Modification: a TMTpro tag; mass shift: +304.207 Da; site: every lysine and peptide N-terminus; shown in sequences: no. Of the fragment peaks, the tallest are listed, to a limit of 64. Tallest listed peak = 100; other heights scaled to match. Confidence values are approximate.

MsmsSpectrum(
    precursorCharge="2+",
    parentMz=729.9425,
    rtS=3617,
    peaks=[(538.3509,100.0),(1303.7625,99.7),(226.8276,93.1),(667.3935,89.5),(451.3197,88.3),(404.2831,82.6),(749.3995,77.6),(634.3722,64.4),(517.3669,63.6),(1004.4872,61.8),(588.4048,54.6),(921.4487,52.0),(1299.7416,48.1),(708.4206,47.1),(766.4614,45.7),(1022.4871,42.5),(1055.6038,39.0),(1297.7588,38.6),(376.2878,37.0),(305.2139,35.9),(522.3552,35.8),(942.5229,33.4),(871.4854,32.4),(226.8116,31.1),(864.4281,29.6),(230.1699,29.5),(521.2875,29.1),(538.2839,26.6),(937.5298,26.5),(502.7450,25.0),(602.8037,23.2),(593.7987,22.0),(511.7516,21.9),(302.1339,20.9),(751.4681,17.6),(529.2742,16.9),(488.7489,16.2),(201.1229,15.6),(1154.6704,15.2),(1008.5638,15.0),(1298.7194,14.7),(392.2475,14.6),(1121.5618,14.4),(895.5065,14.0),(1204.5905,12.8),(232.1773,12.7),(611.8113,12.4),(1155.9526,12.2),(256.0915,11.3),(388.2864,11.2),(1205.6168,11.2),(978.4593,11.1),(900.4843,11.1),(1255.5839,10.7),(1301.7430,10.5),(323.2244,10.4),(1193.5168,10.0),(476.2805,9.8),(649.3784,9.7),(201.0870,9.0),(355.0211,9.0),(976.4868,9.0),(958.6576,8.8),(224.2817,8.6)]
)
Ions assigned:
y1	451.32
y2	522.36
y4	708.42
y5	871.49
y6	942.52
y7	1055.60
b1	404.28
b2	517.37
b3	588.40
b4	751.47
b6	937.53
b7	1008.56
y3-NH3	634.37
a1	376.29
whole tag	305.21
Peptide call: VLAYGEAK
Match probability: 0.99
Alternatives: none
Chemical formula: C55[13C]14H113N11[15N]4O18; Precursor mass error: -2.4 ppm; Explained intensity: 33%; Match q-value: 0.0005; Order not shown by the fragments: G5-E6

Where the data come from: Digest: trypsin. What were the spectra measured on? Orbitrap Fusion Lumos.